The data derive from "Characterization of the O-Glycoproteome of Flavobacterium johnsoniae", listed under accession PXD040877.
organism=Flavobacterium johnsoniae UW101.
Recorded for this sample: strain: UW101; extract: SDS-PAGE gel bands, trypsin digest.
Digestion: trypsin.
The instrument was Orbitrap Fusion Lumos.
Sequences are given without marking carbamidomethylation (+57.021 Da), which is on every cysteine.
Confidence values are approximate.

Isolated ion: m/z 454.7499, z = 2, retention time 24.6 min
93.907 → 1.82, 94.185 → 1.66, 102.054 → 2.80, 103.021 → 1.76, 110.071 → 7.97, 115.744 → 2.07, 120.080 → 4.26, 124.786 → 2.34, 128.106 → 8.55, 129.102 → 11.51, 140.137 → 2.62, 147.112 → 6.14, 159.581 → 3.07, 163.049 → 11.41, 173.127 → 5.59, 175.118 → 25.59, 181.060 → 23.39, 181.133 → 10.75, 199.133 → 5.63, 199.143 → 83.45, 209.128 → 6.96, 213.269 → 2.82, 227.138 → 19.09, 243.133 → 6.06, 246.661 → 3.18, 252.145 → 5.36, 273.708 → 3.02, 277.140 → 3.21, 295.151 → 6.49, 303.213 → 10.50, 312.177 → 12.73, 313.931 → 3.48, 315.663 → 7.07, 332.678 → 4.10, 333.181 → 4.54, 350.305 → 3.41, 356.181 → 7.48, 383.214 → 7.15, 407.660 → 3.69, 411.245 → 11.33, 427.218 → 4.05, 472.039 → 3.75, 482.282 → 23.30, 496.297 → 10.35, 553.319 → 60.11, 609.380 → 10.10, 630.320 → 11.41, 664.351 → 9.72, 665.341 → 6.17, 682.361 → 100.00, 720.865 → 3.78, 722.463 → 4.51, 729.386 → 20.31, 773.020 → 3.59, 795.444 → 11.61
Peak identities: y(1)+ +R at 175.118, y(2)+ +H at 312.177, y(3)+ +V at 411.245, y(4)+ +A at 482.282, y(5)+ +A at 553.319, y(6)+ +E at 682.361, y(7)+ +L at 795.444, b(2)+ +(+42.01)-AL at 227.138, b(3)+ +E at 356.181, b(4)+ +A at 427.218, y(2)-NH3+ at 295.151, y(6)-H2O+ at 664.351, y(6)-NH3+ at 665.341, y(6)-H2O++ at 332.678, b(2)-H2O+ at 209.128, a(2)+ at 199.143, internal LE at 243.133, imm E at 102.054, imm H at 110.071
Best hit: (+42.01)-ALEAAVHR (prob. 85%)
Modifications: acetylation on the N-terminus
Formula: C39H65N13O12
Error: -2.5 ppm
Backbone bonds with an ion: 7 of 7
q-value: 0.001
Taxon: Flavobacterium johnsoniae
Neutral mass: 907.485 Da
Order not fixed by the main ion series: none